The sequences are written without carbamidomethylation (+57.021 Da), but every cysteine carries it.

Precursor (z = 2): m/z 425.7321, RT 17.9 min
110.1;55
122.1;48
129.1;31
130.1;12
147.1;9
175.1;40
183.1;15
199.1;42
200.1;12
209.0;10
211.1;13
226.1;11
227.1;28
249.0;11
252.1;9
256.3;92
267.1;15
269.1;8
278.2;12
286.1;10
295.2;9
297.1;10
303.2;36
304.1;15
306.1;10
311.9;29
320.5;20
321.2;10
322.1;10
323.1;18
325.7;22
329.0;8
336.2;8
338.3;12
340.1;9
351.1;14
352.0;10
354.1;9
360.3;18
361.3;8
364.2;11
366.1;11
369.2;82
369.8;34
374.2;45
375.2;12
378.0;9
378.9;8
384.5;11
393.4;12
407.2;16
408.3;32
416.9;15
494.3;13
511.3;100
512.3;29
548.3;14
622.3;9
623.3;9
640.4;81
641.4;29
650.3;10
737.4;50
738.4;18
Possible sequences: {"LPEHAQR": "99%"}
PTMs: none | Elemental formula: C36H59N13O11 | Monoisotopic mass: 849.4457 Da | Error: +4.6 ppm | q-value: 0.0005 | Protein: Uncharacterized protein (Tb03.1J15.780, Q57XV1) | Species: Trypanosoma brucei | Observed mass: 849.450 Da | Stretches of unproven order: none
Peak identities:
  511.3 y4
  256.3 y4++
  369.2 y6++
  640.4 y5
  110.1 imm(H)
  737.4 y6
  374.2 y3
  175.1 y1
  303.2 y2
  641.4 y5 M+1
  512.3 y4 M+1
  738.4 y6 M+1
  183.1 a2
  416.9 p-H2O++
  548.3 b5
  211.1 b2
  494.3 y4-NH3
  375.2 y3 M+1

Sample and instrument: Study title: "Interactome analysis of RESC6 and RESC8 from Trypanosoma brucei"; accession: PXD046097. The sample under study is from Trypanosoma brucei. The sample: strain: procyclic form 29-13; material: mitochondrial extract; extract: streptavidin pulldown of biotinylated proteins; genotype: RESC6-TurboID, RESC14 RNAi. Proteins were cut into peptides with trypsin. The spectra come from Orbitrap Fusion Lumos, and fragmentation was by HCD. Fragment m/z values are accurate only to about 0.5.